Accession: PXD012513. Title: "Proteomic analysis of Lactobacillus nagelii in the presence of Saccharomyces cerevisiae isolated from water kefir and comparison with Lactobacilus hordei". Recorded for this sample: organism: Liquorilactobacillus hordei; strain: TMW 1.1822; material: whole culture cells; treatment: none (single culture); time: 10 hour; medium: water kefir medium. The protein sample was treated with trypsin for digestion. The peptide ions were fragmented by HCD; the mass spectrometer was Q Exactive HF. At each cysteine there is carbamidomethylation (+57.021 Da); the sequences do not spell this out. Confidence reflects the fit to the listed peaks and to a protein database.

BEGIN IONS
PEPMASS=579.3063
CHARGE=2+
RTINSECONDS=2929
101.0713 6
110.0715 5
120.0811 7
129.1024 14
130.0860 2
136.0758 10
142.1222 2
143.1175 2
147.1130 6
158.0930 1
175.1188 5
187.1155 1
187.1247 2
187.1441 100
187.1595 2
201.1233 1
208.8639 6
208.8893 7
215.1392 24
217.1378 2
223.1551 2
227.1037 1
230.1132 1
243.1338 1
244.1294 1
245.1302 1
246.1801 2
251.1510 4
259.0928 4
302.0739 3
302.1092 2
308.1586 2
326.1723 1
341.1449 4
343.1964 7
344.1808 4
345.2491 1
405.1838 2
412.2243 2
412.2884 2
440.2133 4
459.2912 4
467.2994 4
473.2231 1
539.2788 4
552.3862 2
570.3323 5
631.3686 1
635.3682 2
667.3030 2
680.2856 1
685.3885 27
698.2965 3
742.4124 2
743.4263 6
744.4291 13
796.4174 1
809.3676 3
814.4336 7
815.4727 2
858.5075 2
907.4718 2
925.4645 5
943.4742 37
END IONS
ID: TIEEPENVVK
Est. probability: 99%
Also possible: nothing close
Mods: none
Elemental formula: C50H84N12O19
Mass error: +0.4 ppm
Matched intensity: 68%
Bonds covered: 7 of 9
Stretches of unproven order: T1-I2, P5-E6
Peak labels:
| m/z | ion |
|---|---|
| 147.1130 | y1 |
| 246.1801 | y2 |
| 345.2491 | y3 |
| 459.2912 | y4 |
| 685.3885 | y6 |
| 343.1964 | y6(2+) |
| 814.4336 | y7 |
| 943.4742 | y8 |
| 215.1392 | b2 |
| 344.1808 | b3 |
| 473.2231 | b4 |
| 129.1024 | y1-H2O |
| 130.0860 | y1-NH3 |
| 570.3323 | y5-H2O |
| 796.4174 | y7-H2O |
| 925.4645 | y8-H2O |
| 326.1723 | b3-H2O |
| 187.1441 | a2 |
| 227.1037 | internal EP |
| 243.1338 | internal IE |
| 259.0928 | internal EE |
| 341.1449 | internal PEN |
| 440.2133 | internal PENV |
| 539.2788 | internal PENVV |